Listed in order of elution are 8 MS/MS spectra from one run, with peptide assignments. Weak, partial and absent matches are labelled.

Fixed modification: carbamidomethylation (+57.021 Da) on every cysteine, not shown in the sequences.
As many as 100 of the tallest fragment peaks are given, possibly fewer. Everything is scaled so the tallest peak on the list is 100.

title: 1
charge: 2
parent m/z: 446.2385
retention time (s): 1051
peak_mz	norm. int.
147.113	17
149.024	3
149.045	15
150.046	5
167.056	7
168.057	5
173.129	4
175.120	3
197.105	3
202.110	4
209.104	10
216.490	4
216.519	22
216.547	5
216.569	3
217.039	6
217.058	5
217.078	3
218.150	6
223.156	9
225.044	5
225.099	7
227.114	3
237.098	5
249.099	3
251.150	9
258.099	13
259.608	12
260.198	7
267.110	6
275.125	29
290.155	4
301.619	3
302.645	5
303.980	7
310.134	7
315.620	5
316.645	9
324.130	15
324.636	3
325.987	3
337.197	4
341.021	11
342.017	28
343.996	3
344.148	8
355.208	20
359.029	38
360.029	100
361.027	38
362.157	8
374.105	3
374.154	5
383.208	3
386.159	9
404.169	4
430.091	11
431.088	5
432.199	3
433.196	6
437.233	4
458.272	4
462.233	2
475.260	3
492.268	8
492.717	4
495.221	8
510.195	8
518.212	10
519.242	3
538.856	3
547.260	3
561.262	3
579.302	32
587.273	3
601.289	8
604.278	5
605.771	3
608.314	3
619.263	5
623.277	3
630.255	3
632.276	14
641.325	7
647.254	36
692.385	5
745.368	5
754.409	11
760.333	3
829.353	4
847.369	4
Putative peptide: HLDEHLK (confidence 0.90)
Labelled peaks: 147.113 y1+ +K, 260.198 y2+ +L, 641.325 y5+ +DEH, 754.409 y6+ +L, 251.150 b2+ +HL, 495.221 b4+ +DE, 632.276 b5+ +H, 316.645 b5++, 745.368 b6+ +L, 223.156 a2+, 437.233 precursor-H2O++

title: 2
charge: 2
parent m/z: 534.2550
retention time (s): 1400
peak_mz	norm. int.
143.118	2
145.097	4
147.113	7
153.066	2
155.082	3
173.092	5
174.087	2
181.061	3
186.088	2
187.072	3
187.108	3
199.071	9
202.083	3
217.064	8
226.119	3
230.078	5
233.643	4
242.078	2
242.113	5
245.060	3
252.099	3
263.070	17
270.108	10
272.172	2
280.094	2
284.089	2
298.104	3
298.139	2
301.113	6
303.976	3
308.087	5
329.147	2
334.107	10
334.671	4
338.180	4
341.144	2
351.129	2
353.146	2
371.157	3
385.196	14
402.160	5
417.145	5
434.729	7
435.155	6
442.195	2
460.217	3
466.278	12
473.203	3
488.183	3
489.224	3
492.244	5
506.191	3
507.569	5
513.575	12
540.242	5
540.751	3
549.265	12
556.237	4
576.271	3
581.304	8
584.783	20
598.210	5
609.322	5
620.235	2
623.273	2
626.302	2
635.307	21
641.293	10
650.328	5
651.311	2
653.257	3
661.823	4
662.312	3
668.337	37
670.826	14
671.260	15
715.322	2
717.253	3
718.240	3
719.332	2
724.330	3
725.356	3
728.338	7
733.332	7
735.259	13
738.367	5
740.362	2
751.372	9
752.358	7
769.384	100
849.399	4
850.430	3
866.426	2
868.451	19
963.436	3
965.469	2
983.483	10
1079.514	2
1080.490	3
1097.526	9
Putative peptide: NSQEGEYIK (confidence 0.90)
Labelled peaks: 147.113 y1+ +K, 609.322 y5+, 738.367 y6+ +E, 866.426 y7+ +Q, 202.083 b2+ +NS, 849.399 y7-NH3+, 174.087 a2+
Further peaks fit a co-eluting peptide: M[Oxidation]DATANDVTSDRYK, 3+, precursor 534.91. Ions: 263.070 b2+, 334.107 b3+, 435.155 b4+, 466.278 y3+, 506.191 b5+, 581.304 y4+, 620.235 b6+, 668.337 y5+, 735.259 b7+, 769.384 y6+, 868.451 y7+, 983.483 y8+, 1097.526 y9+

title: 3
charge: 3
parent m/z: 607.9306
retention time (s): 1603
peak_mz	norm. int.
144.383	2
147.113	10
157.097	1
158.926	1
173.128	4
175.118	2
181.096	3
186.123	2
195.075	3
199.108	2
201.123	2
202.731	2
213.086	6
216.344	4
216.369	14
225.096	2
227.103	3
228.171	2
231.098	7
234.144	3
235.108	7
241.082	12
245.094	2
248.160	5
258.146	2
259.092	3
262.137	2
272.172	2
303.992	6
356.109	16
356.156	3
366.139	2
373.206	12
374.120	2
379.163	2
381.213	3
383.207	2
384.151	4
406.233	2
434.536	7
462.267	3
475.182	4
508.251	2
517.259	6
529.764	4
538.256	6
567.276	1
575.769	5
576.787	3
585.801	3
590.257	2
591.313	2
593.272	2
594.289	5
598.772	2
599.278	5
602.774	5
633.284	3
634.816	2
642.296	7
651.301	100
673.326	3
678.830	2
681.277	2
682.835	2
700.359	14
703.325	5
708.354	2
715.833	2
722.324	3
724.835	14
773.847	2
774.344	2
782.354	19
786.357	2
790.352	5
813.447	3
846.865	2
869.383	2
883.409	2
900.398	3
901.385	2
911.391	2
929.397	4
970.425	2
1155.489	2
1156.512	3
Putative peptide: EEDFPERESGEGSPEK (confidence 0.99)
Labelled peaks: 147.113 y1+ +K, 373.206 y3+ +PE, 517.259 y5+ +GS, 703.325 y7+ +GE, 790.352 y8+ +S, 538.256 y10++ +RE, 602.774 y11++ +E, 651.301 y12++ +P, 724.835 y13++ +F, 782.354 y14++ +D, 846.865 y15++ +E, 259.092 b2+ +EE, 374.120 b3+ +D, 258.146 y2-H2O+, 901.385 y9-H2O+, 642.296 y12-H2O++, 715.833 y13-H2O++, 773.847 y14-NH3++, 241.082 b2-H2O+, 356.109 b3-H2O+, 231.098 a2+, 911.391 precursor++, 199.108 int(PE-CO), 227.103 int(PE), 599.278 int(PERES), 774.344 y14-NH3++ iso1

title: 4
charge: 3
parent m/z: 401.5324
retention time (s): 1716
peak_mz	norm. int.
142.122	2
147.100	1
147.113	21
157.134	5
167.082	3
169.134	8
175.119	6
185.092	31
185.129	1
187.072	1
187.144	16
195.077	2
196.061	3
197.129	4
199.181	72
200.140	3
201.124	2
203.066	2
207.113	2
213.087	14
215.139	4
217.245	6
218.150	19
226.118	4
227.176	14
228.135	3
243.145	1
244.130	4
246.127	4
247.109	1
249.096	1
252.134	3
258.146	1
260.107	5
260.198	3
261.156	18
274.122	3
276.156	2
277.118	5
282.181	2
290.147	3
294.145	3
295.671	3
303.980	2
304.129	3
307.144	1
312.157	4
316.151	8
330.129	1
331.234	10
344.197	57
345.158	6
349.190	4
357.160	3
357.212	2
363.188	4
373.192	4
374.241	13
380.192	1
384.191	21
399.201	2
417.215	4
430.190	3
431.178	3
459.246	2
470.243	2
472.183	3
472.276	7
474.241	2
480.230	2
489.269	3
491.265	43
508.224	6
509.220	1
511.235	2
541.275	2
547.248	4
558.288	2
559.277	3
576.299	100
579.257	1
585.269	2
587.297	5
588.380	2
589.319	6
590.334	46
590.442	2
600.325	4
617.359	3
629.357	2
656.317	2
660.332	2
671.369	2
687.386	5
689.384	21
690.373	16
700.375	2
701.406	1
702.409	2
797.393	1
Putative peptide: LYEHIAADDR (confidence 0.90)
Labelled peaks: 175.119 y1+ +R, 290.147 y2+ +D, 547.248 y5+ +AAD, 660.332 y6+ +I, 797.393 y7+ +H, 399.201 y7++
Further peaks fit a co-eluting peptide: DPVCLAK, 2+, precursor 401.71. Ions: 147.113 y1+, 213.087 b2+, 218.150 y2+, 312.157 b3+, 331.234 y3+, 491.265 y4+, 585.269 b5+, 590.334 y5+, 687.386 y6+

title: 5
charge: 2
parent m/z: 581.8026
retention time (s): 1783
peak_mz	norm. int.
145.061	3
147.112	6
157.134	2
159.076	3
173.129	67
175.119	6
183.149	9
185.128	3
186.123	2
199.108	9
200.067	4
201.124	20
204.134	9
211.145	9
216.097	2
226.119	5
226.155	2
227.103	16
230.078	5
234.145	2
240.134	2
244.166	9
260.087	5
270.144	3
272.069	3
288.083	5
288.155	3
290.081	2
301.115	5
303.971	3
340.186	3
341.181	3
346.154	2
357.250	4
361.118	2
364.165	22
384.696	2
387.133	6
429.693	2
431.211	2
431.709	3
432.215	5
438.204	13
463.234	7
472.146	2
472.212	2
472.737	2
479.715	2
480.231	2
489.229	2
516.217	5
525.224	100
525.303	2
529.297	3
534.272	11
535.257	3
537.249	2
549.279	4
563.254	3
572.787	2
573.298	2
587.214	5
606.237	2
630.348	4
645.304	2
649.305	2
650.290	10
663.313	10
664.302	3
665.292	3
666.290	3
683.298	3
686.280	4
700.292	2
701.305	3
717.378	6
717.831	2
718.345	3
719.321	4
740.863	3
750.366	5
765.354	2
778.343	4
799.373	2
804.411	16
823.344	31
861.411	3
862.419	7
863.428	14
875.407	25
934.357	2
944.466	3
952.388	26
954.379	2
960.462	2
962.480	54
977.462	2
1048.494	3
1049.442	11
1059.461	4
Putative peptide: TVSASSTGDLPK (confidence 0.99)
Labelled peaks: 147.112 y1+ +K, 244.166 y2+ +P, 357.250 y3+ +L, 529.297 y5+ +GD, 630.348 y6+ +T, 717.378 y7+ +S, 804.411 y8+ +S, 962.480 y10+ +SA, 201.124 b2+ +TV, 288.155 b3+ +S, 226.155 y2-H2O+, 944.466 y10-H2O+, 472.737 y10-H2O++, 270.144 b3-H2O+, 341.181 b4-H2O+, 173.129 a2+

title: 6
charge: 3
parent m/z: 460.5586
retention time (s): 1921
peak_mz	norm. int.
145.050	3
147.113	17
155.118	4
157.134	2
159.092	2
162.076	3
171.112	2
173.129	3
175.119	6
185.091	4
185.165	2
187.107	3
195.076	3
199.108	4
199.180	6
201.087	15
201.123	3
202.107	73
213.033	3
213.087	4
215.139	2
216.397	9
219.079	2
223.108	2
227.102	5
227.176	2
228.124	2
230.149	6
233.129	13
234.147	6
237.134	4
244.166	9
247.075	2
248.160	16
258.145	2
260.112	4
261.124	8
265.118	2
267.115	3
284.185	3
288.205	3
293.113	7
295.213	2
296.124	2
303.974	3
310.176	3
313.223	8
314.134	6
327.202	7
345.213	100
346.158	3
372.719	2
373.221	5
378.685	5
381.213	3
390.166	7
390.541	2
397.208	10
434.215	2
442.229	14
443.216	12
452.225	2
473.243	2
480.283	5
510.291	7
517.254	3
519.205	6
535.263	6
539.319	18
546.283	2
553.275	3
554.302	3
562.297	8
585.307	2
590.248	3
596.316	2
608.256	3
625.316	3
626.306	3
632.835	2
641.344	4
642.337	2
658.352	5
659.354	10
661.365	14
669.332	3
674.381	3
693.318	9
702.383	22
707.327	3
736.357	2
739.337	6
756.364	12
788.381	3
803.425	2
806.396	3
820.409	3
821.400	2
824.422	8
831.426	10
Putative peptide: VHGGTTADMIYSK (confidence 0.90)
Labelled peaks: 147.113 y1+ +K, 234.147 y2+ +S, 397.208 y3+ +Y, 199.108 y3++, 510.291 y4+ +I, 641.344 y5+ +M, 756.364 y6+ +D, 378.685 y6++, 237.134 b2+ +VH, 452.225 b5+ +GGT, 553.275 b6+ +T, 739.337 b8+ +AD, 434.215 b5-H2O+, 535.263 b6-H2O+

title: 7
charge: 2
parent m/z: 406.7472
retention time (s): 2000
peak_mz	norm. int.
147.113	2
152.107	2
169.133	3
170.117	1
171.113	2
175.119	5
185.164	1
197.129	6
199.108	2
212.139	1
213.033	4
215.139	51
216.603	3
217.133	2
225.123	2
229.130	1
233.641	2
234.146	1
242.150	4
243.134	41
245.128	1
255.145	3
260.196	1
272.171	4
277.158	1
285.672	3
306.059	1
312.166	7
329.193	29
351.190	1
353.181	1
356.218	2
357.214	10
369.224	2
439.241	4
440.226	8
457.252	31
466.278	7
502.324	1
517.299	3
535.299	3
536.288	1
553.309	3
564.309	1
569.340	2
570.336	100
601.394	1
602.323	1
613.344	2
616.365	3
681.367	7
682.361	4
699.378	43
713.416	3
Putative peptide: VPVEALGK (confidence 0.75); or none of these (confidence 0.25)
Labelled peaks: 147.113 y1+ +K, 517.299 y5+, 616.365 y6+ +V, 713.416 y7+ +P, 357.214 y7++, 197.129 b2+ +VP, 169.133 a2+

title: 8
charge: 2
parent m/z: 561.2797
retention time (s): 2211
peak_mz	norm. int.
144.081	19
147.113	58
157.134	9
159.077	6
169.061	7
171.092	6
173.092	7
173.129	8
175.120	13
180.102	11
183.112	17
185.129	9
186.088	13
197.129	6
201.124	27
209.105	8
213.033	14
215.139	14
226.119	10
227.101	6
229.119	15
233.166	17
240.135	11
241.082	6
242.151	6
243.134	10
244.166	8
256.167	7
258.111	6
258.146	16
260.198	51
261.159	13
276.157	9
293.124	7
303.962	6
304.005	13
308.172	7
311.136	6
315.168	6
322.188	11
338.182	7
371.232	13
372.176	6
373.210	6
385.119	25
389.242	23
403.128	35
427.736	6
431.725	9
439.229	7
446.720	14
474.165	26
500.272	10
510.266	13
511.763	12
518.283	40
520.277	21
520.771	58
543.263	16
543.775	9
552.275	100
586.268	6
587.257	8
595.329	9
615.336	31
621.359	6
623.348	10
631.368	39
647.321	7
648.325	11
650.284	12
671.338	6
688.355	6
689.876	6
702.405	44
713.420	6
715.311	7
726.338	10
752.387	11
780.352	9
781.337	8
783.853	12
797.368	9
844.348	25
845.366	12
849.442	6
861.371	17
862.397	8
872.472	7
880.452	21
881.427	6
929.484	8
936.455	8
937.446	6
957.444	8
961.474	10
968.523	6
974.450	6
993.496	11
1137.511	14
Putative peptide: QGSM[Oxidation]ALEELK (confidence 0.99)
Labelled peaks: 147.113 y1+ +K, 260.198 y2+ +L, 389.242 y3+ +E, 518.283 y4+ +E, 631.368 y5+ +L, 702.405 y6+ +A, 849.442 y7+ +M[Oxidation], 993.496 y9+ +GS, 186.088 b2+ +QG, 371.232 y3-H2O+, 500.272 y4-H2O+, 872.472 y8-CH4SO+, 169.061 b2-NH3+, 403.128 b4-NH3+, 474.165 b5-NH3+, 586.268 b6-H2O+, 587.257 b6-NH3+, 715.311 b7-H2O+, 844.348 b8-H2O+, 957.444 b9-H2O+, 552.275 precursor-H2O++, 372.176 int(LEE)

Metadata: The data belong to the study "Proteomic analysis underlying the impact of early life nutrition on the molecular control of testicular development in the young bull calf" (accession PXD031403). Sample from Bos taurus. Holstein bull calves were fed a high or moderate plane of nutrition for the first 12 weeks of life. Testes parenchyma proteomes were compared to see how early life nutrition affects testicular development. Sample details: material: testes parenchyma. Digestion enzyme: trypsin. The instrument in this experiment was Q Exactive; ions were fragmented by HCD.